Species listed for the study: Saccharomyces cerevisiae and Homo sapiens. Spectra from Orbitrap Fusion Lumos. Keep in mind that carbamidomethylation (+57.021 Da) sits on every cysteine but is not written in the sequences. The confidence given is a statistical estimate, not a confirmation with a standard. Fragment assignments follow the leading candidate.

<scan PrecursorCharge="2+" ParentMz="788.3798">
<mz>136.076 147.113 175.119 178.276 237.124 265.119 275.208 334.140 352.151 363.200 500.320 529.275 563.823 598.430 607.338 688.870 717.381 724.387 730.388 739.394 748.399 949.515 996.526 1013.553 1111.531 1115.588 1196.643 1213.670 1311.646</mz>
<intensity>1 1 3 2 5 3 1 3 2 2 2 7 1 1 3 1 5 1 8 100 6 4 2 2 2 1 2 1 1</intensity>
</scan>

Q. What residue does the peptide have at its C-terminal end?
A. Arginine, written R.

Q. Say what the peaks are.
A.
175.119 y1
363.200 y3
1111.531 y10
1311.646 y12
265.119 b2
352.151 b3
949.515 b9
529.275 y5-H3PO4
1013.553 y10-H3PO4
563.823 y11-H3PO4++
1213.670 y12-H3PO4
607.338 y12-H3PO4++
688.870 y13-H3PO4++
334.140 b3-H2O
1115.588 b11-H3PO4
237.124 a2
739.394 parent-H3PO4++
136.076 imm(Y)

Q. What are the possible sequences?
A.
1. TYSLGSALRPS[Phospho]TSR 90%

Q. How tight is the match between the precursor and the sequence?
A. Against the calculated m/z of 788.3800, the error is -0.2 ppm.

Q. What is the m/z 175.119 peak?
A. The signal at m/z 175.119 is annotated y1: the last residue (R), charge 1+.

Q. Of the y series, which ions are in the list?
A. y1, y3, y10 and y12.

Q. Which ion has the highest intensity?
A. m/z 739.394 is parent-H3PO4++: the whole peptide after loss of phosphoric acid.